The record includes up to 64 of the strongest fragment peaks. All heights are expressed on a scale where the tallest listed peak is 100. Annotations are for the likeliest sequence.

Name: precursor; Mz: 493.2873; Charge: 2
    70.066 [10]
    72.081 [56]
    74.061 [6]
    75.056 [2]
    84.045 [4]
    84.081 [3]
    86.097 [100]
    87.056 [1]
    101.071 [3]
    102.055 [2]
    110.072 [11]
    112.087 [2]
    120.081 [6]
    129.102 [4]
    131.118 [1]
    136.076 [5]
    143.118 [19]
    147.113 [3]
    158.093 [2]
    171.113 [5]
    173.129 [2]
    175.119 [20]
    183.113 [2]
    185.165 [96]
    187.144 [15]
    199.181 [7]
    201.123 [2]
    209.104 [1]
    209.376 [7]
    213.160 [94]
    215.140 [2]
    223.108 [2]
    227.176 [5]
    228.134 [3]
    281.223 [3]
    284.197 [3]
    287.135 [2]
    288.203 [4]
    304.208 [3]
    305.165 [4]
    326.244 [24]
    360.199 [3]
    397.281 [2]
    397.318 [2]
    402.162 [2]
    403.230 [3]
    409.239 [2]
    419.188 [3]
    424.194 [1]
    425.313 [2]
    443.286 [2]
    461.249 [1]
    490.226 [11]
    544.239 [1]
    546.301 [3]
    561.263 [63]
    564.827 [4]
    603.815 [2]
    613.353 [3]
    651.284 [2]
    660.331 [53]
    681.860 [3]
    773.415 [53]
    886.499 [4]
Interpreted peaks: 175.12 y(1); 419.19 y(3); 490.23 y(4); 561.26 y(5); 660.33 y(6); 773.42 y(7); 886.50 y(8); 213.16 b(2); 326.24 b(3); 425.31 b(4); 158.09 y(1)-NH3; 287.14 y(2)-NH3; 402.16 y(3)-NH3; 544.24 y(5)-NH3; 185.17 a(2); 397.32 a(4); 143.12 int. VA-CO; 171.11 int. VA; 199.18 int. LL-CO; 227.18 int. LL; 284.20 int. LVA; 397.28 int. LLVA; 72.08 imm(V); 84.05 imm(E-H2O); 86.10 imm(L/I); 102.06 imm(E); 112.09 imm(R-NH3)
Likeliest peptide: VLLVAADER
P(correct): 99%
Error: -0.4 ppm
Bond coverage: 7 of 8
From protein: Protein deglycase HchA (hchA, Q0K1I7)
Species: Cupriavidus necator

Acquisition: The analysed material came from Cupriavidus necator H16. Bead-beating lysis in urea/TEAB, DTT reduction, chloroacetamide alkylation, Lys-C and trypsin digestion, SPE cleanup; nanoLC C18 (50 cm) 90 min gradient on Q Exactive HF, data-dependent top-8 acquisition, label-free. Sample details: strain: H16 (DSM 428); genome: GCA_000009285.2; material: whole cells; setting: chemostat steady state; medium: minimal medium, ammonium limitation (fructose carbon source); dilution rate: 0.20 per hour. Digestion was done with trypsin. Acquired on Q Exactive HF with HCD.